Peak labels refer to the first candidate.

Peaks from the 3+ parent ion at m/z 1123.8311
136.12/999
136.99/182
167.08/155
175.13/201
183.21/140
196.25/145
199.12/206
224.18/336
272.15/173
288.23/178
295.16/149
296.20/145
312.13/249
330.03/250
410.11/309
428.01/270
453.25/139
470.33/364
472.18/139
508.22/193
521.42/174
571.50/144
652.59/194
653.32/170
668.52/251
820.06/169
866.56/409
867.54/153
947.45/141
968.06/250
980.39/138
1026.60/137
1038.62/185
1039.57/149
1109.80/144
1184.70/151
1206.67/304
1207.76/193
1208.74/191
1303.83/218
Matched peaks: none
Peptide candidates: unidentified

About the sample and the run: The biological source of the sample is Mus musculus. Measured on Orbitrap Fusion Lumos. Fragments were measured at unit resolution, so match them within 0.5 m/z.